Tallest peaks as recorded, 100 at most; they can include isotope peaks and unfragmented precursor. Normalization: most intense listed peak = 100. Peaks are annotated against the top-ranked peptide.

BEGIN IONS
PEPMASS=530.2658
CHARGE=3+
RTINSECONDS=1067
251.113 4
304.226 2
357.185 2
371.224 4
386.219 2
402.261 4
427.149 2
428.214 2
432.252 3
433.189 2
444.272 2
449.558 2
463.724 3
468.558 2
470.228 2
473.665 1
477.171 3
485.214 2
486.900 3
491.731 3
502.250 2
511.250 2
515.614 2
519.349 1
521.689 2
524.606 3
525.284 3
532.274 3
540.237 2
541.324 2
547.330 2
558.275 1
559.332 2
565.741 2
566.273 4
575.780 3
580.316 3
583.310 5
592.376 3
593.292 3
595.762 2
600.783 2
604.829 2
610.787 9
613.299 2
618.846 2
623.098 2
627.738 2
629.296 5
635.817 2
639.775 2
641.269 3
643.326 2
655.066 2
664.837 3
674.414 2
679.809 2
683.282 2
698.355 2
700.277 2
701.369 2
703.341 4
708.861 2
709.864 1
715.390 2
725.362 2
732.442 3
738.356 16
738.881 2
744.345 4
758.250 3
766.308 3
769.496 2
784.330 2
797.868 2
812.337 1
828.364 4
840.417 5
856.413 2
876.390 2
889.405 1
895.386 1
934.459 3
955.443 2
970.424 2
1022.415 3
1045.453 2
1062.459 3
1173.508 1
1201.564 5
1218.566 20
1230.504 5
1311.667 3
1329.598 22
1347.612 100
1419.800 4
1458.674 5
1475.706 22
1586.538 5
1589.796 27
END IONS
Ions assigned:
mz,ion
371.224,b3
541.324,y4-H2O
559.332,y4
566.273,y9^2
600.783,y10-H2O^2
738.356,y12^2
1218.566,y10
1329.598,y11-H2O
1347.612,y11
1458.674,y12-NH3
1475.706,y12
ID: LKESEEANEDLRR, 0.90
Modified residues: none
Elemental formula: C64H109N21O26
Intensity explained: 44%
Organism: Homo sapiens
Stretches of unproven order: E5-E9, D10-R13

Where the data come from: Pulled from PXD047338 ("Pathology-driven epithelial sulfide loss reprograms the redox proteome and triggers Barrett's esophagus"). organism=Homo sapiens. The sample: material: esophageal biopsy. The peptides result from digestion with trypsin. Tandem mass spectra were obtained on timsTOF Pro 2.